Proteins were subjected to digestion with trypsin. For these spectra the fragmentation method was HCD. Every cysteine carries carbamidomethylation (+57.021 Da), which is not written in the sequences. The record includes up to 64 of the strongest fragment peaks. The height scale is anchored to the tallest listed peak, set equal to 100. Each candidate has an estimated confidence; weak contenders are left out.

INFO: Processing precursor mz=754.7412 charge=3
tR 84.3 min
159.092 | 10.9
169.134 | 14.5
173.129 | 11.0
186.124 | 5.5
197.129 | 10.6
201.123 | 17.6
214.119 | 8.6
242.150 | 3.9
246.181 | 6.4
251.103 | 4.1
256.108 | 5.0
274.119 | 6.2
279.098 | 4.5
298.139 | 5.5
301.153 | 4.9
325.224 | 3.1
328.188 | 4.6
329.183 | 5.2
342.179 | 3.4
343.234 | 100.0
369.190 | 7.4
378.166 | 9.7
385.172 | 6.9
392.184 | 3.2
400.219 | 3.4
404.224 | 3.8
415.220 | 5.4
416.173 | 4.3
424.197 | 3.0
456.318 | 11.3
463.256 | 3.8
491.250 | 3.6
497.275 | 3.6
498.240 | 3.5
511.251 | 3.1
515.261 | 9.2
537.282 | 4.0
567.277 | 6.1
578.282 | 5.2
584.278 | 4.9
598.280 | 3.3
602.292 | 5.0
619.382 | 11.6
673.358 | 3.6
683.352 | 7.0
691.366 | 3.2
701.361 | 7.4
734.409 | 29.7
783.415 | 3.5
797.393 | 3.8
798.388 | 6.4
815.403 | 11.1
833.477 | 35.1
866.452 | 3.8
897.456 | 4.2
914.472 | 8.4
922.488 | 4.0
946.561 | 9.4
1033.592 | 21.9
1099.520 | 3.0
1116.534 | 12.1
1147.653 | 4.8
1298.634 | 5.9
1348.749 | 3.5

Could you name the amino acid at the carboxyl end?
Lysine, symbol K.

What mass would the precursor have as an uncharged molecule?
By the relation M = (m/z − 1.00728) × 3, M is 2261.202 Da.

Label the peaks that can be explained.
246.181 (y2) | 343.234 (y3) | 456.318 (y4) | 619.382 (y5) | 734.409 (y6) | 833.477 (y7) | 946.561 (y8) | 1033.592 (y9) | 274.119 (b2) | 515.261 (b4) | 602.292 (b5) | 701.361 (b6) | 815.403 (b7) | 914.472 (b8) | 1116.534 (b10) | 325.224 (y3-H2O) | 256.108 (b2-H2O) | 369.190 (b3-H2O) | 498.240 (b4-NH3) | 584.278 (b5-H2O) | 683.352 (b6-H2O) | 797.393 (b7-H2O) | 1298.634 (b12-H2O) | 169.134 (int PV-CO) | 173.129 (int SL-CO) | 186.124 (int VN-CO) | 197.129 (int PV) | 201.123 (int SL) | 214.119 (int VN) | 242.150 (int LQ) | 251.103 (int DY-CO) | 279.098 (int DY) | 301.153 (int SVN) | 328.188 (int LVD) | 329.183 (int SLQ) | 378.166 (int VDY) | 392.184 (int DYI) | 400.219 (int SVNV) | 415.220 (int VSDI) | 491.250 (int LVDY) | 159.092 (immonium W)

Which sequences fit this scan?
WSLQSVNVSDISLVDYIPVK - firm

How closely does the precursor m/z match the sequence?
With a calculated m/z of 754.7387, the error comes to +3.3 ppm.

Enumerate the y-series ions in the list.
y2, y3, y4, y5, y6, y7, y8 and y9.

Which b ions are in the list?
b2, b4, b5, b6, b7, b8 and b10.